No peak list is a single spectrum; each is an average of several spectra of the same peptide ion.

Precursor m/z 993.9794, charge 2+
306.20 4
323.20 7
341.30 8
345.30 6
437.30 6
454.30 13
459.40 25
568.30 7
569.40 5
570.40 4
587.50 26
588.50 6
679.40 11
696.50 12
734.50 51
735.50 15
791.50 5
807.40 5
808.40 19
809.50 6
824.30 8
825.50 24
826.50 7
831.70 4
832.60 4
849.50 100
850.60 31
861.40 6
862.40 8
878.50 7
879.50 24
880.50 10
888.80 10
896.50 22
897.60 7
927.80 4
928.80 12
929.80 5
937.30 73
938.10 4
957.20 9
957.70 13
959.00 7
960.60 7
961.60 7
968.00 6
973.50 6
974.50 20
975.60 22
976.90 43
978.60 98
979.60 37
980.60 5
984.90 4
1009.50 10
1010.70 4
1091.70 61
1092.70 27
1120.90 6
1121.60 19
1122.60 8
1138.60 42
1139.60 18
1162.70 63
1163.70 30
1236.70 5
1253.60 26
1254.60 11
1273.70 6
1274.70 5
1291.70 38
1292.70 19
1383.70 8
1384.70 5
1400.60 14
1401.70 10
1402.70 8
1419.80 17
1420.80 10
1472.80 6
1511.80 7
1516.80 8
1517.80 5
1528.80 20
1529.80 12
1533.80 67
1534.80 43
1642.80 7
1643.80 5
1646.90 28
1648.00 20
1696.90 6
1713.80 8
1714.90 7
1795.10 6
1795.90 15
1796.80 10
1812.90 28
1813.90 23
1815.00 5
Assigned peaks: 345.30 [y3 +AVR]; 459.40 [y4 +N]; 587.50 [y5 +Q]; 734.50 [y6 +F]; 849.50 [y7 +D]; 978.60 [y8 +E]; 1091.70 [y9 +L]; 1162.70 [y10 +A]; 1291.70 [y11 +E]; 1419.80 [y12 +Q]; 1533.80 [y13 +N]; 1646.90 [y14 +I]; 824.30 [y14++]; 888.80 [y15++ +E]; 937.30 [y16++ +P]; 341.30 [b3 +NPE]; 454.30 [b4 +I]; 568.30 [b5 +N]; 696.50 [b6 +Q]; 825.50 [b7 +E]; 896.50 [b8 +A]; 1009.50 [b9 +L]; 1138.60 [b10 +E]; 1253.60 [b11 +D]; 1400.60 [b12 +F]; 1528.80 [b13 +Q]; 1642.80 [b14 +N]; 1713.80 [b15 +A]; 1812.90 [b16 +V]; 960.60 [y8-H2O]; 1273.70 [y11-H2O]; 1516.80 [y13-NH3]; 323.20 [b3-H2O]; 437.30 [b4-NH3]; 679.40 [b6-NH3]; 807.40 [b7-H2O]; 808.40 [b7-NH3]; 878.50 [b8-H2O]; 879.50 [b8-NH3]; 1121.60 [b10-NH3]; 1236.70 [b11-NH3]; 1383.70 [b12-NH3]; 1511.80 [b13-NH3]; 1696.90 [b15-NH3]; 1795.90 [b16-NH3]; 588.50 [y5 isotope]; 735.50 [y6 isotope]; 809.50 [b7-NH3 isotope]; 826.50 [b7 isotope]; 850.60 [y7 isotope]; 880.50 [b8-NH3 isotope]; 897.60 [b8 isotope]; 979.60 [y8 isotope]; 1092.70 [y9 isotope]; 1122.60 [b10-NH3 isotope]; 1139.60 [b10 isotope]; 1163.70 [y10 isotope]; 1254.60 [b11 isotope]; 1292.70 [y11 isotope]; 1384.70 [b12-NH3 isotope]; 1401.70 [b12 isotope]; 1420.80 [y12 isotope]; 1517.80 [y13-NH3 isotope]; 1529.80 [b13 isotope]; 1534.80 [y13 isotope]; 1643.80 [b14 isotope]; 1648.00 [y14 isotope]; 1714.90 [b15 isotope]; 1796.80 [b16-NH3 isotope]; 1813.90 [b16 isotope]
Shortlist:
1) NPEINQEALEDFQNAVR, almost certain, 99%
Chemical formula: C84H131N25O31
Calculated monoisotopic mass: 1985.9443 Da
Protein: von Ebner gland protein 2 (Vegp2, P41244)
Taxon: Rattus norvegicus

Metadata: The sample derives from Rattus norvegicus. MS/MS fragmentation: CID. Fragment m/z values are accurate only to about 0.5.